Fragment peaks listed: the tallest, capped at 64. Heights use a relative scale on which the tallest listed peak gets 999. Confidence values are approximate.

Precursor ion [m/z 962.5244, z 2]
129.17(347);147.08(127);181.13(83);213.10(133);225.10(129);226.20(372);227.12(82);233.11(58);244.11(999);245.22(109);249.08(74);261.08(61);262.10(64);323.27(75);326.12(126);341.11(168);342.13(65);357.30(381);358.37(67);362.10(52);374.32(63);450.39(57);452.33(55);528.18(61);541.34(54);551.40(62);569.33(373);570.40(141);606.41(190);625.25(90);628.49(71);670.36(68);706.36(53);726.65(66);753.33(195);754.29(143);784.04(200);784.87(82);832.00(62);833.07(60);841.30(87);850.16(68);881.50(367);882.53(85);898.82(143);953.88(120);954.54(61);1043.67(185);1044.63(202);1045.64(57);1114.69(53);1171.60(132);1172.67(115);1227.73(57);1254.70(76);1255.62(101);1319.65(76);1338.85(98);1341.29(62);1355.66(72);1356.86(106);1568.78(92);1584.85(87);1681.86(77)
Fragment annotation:
147.08 y1
244.11 y2
357.30 y3
569.33 y5
670.36 y6
1043.67 y9
1171.60 y10
850.16 y14²⁺
898.82 y15²⁺
226.20 b2
341.11 b3
606.41 b5
753.33 b6
881.50 b7
1254.70 b10
1355.66 b11
129.17 y1-H2O
551.40 y5-H2O
1681.86 y14-NH3
323.27 b3-H2O
452.33 b4-NH3
358.37 y3+i
570.40 y5+i
882.53 b7+i
1172.67 y10+i
First choice: KPDQHFKPYLTPDLPK (confidence 0.99)
Molecular formula: C91H138N22O24; Share of listed intensity explained: 60%; Observed mass: 1923.034 Da

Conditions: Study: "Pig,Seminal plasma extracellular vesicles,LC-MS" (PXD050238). The sample was obtained from Sus scrofa domesticus. The sample: strain: Yorkshire; material: seminal plasma extracellular vesicles; extract: ultracentrifugation-isolated vesicles, urea lysis, FASP trypsin digest. Protease used: trypsin. Instrument: Orbitrap Fusion, HCD. Fragment masses are of low resolution, good to about 0.5 m/z.